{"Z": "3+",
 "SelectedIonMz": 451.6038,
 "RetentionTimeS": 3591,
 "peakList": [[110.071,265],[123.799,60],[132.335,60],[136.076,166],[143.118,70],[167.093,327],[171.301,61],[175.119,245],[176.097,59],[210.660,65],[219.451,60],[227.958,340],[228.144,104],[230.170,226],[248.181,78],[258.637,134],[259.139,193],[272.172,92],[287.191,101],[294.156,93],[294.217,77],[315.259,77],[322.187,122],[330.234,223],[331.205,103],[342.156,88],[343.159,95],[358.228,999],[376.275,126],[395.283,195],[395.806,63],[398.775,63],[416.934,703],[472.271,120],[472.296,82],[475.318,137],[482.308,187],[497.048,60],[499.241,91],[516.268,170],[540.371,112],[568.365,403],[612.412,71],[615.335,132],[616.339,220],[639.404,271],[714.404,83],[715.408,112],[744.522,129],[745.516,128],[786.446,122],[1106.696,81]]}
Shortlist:
1) (tmt)-GAPLAVVH(cam)FR, probability 0.90
PTMs: a TMT 6/10/11-plex tag on the N-terminus and carbamidomethylation on H8
Theoretical neutral mass: 1351.7927 Da
Error: -2.3 ppm
Measured neutral mass: 1351.790 Da
Residues the ladder does not order: P3-L4
Peaks accounted for:
m/z 110.071: imm. H
m/z 175.119: y1+
m/z 230.170: cleaved tag
m/z 258.637: y3++
m/z 287.191: b1+
m/z 322.187: y2+
m/z 330.234: a2+
m/z 358.228: b2+
m/z 499.241: y3-NH3+
m/z 516.268: y3+
m/z 540.371: a4+
m/z 568.365: b4+
m/z 615.335: y4+
m/z 639.404: b5+
m/z 714.404: y5+

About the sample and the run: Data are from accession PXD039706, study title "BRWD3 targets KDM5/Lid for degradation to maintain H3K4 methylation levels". Sample species: Drosophila melanogaster. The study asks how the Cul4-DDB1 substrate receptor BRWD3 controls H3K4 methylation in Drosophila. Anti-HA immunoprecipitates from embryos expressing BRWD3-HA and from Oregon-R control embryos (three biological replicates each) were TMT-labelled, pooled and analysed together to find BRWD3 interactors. The sample: material: embryos; time: 18-24 h after egg laying; extract: anti-HA immunoprecipitation; mixed conditions: BRWD3-HA IP and Oregon-R control IP, 3 replicates each. Enzyme: trypsin. The measurements used Orbitrap Fusion as the mass spectrometer and HCD for fragmentation.